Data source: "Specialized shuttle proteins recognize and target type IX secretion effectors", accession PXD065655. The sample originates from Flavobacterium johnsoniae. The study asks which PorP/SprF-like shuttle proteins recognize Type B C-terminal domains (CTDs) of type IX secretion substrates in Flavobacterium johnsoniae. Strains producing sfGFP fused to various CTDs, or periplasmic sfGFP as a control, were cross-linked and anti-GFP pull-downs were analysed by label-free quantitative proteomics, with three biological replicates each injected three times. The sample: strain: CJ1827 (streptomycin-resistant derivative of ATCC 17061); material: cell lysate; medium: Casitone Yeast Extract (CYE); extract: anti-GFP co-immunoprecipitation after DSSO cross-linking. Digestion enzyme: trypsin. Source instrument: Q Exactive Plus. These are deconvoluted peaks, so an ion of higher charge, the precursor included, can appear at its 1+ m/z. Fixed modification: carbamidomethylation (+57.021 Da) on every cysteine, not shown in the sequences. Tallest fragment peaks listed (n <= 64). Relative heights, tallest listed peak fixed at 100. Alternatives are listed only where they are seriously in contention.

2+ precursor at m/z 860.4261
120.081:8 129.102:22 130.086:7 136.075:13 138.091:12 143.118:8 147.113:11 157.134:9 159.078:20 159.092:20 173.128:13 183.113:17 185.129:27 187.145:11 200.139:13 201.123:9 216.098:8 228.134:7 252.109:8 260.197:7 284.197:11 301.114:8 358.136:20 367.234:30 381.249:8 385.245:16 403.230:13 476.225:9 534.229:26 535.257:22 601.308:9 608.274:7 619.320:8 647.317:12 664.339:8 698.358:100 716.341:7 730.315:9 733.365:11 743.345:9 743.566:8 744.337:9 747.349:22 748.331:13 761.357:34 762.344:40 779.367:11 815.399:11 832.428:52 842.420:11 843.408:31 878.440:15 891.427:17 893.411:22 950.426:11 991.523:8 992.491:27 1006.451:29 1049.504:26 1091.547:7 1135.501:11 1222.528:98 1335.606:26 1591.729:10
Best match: LAVTISEDGAEVCDLK
Certainty: 0.99
Calculated mass: 1718.8397 Da | Cleavages seen: 10 of 15 | Source protein: prolyl oligopeptidase (SAMN05444388_102614, A0A1M5JMP6) | Position in protein: 156-171 | Measured neutral mass: 1718.838 Da | Order not fixed by the main ion series: L1-A2, G9-V12, C13-D14
Matched peaks:
129.102  y1-18
130.086  y1-17
147.113  y1
157.134  a2
185.129  b2
260.197  y2
284.197  b3
367.234  b4-18
385.245  b4
535.257  y4
891.427  y8
1006.451  y9
1135.501  y10
1222.528  y11
1335.606  y12